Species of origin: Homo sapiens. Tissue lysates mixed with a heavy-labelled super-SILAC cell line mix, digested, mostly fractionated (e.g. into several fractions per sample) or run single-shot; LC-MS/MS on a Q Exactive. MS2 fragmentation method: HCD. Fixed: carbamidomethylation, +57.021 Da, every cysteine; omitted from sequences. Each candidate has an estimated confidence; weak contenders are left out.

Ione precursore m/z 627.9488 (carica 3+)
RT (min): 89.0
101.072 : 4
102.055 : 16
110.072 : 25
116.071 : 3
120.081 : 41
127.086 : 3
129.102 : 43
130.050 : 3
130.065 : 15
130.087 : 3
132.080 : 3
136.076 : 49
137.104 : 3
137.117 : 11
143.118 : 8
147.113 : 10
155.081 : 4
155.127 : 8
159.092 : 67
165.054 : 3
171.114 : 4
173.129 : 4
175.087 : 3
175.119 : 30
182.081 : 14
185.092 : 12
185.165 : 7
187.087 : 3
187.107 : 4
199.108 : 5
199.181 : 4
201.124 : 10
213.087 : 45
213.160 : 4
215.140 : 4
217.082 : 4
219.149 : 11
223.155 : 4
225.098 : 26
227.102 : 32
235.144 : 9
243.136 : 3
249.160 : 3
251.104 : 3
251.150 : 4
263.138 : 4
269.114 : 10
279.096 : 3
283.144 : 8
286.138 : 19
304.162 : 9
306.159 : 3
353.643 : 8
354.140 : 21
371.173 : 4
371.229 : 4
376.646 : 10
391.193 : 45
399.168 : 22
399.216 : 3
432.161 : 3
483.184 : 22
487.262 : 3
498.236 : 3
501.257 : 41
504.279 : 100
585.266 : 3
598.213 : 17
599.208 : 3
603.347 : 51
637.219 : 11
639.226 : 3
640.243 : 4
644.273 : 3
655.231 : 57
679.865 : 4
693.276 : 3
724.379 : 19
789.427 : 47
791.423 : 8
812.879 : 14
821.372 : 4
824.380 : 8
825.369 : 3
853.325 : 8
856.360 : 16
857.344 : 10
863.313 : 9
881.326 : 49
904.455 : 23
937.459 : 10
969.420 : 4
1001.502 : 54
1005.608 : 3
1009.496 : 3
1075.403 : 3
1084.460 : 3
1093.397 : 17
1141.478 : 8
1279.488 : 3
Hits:
  SHEEN(deam)GPEPDWVLSER (prob. 0.99)
Modified residues: deamidation on N5
Chemical formula: C80H116N22O31
Error: +3.7 ppm
Explained intensity: 65%
Bond coverage: 14 of 15
From protein: Reticulocalbin-1 (RCN1, Q15293)
Location: 234-249
Measured neutral mass: 1880.825 Da
Residues the ladder does not order: S1-H2
Ions assigned: 504.279: y4, 159.092: imm. W, 655.231: b6, 1001.502: y8, 603.347: y5, 881.326: b8, 789.427: y6, 213.087: internal PD, 391.193: y3, 501.257: y8²⁺, 227.102: internal PE, 175.119: y1, 225.098: b2, 110.072: imm. H, 904.455: y7, 483.184: b4, 399.168: internal PDW, 354.140: b3, 1093.397: b10, 598.213: b5, 102.055: imm. E, 185.092: internal PD-CO, 637.219: b6-H2O, 376.646: b7²⁺, 201.124: internal LS, 304.162: y2, 863.313: b8-H2O, 185.165: internal VL-CO, 199.108: internal PE-CO, 173.129: internal LS-CO, 217.082: internal SE, 155.081: internal GP, 640.243: b11²⁺, 213.160: internal VL, 1279.488: b11, 127.086: internal GP-CO, 432.161: b8-H2O²⁺, 1075.403: b10-H2O, 498.236: internal PDWV